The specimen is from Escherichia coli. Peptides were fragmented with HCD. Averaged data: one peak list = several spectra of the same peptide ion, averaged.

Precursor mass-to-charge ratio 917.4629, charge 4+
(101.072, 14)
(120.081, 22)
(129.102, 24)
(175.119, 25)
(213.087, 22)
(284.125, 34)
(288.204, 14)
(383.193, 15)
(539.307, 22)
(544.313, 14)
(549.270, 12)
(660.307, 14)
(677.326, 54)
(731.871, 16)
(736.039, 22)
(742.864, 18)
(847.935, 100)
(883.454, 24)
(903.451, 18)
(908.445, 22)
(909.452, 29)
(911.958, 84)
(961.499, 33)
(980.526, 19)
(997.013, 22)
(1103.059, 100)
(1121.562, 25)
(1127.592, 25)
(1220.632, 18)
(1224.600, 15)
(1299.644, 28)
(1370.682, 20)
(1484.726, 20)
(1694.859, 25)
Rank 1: DGKFTQPFSLVNQPDAVGAPINAGDFAEQINHIR
Probability: 0.99
Modified residues: none | Formula: C163H248N46O51 | Theoretical neutral mass: 3665.8227 Da | Matched intensity: 87% | Bonds covered: 18 of 33 | Protein's organism: Escherichia coli | Stretches of unproven order: D1-T5, P7-L10, N12-Q13, P14-D15, P20-I21, G24-D25, A27-I30, N31-H32
Labelled peaks: 175.119 y1, 288.204 y2, 539.307 y4, 980.526 y8, 1127.592 y9, 1299.644 y11, 1370.682 y12, 1484.726 y13, 742.864 y13++, 1694.859 y15, 847.935 y15++, 883.454 y16++, 911.958 y17++, 961.499 y18++, 997.013 y19++, 1103.059 y21++, 549.270 b5, 677.326 b6, 1121.562 b10, 1220.632 b11, 731.871 b13++, 1224.600 y10-H2O, 284.125 b3-NH3, 213.087 internal PD, 383.193 internal PDAV, 544.313 internal PFSLV, 101.072 Imm-Q, 120.081 Imm-F